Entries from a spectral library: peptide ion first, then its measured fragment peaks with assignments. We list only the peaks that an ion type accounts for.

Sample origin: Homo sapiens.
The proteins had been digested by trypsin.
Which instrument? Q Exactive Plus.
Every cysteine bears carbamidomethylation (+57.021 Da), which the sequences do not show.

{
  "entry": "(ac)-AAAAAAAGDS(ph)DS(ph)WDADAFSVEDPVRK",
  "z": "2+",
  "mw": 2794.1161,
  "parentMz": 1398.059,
  "peak_list": [[499.334,999,"y4"],[327.166,739,"b4"],[398.203,695,"b5"],[256.129,539,"b3"],[469.241,381,"b6"],[1147.611,362,"y10"],[929.504,277,"y8"],[1333.672,256,"y12"],[185.092,208,"b2"],[1076.567,164,"y9"],[1448.697,144,"y13"],[743.403,140,"y6"],[614.362,131,"y5"],[1262.633,120,"y11"],[842.476,119,"y7"],[481.323,82,"y4-H2O"],[1703.800,73,"y15-H3PO4"],[540.278,69,"b7"],[911.494,59,"y8-H2O"],[197.128,57,"int(PV)"],[147.112,51,"y1"],[353.227,47,"int(PVR)"],[303.213,45,"y2"],[1634.771,38,"y14"],[285.155,18,"int(AAAA)"],[120.081,17,"immonium F"],[143.081,14,"int(AA)"]]
}
Match confidence: confident, 99%

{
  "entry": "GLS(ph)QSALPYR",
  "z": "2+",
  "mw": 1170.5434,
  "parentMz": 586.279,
  "peak_list": [[435.233,999,"y3"],[706.387,663,"y6"],[136.075,619,"immonium Y"],[452.237,493,"y8-H3PO4 2+"],[619.355,485,"y5"],[548.317,412,"y4"],[143.117,266,"a2"],[175.118,249,"y1"],[903.464,158,"y8-H3PO4"],[834.443,126,"y7"],[171.112,101,"b2"],[240.133,99,"b3-H3PO4"],[418.207,98,"y3-NH3"],[526.259,94,"b6-H3PO4"]]
}
Match confidence: confident, 99%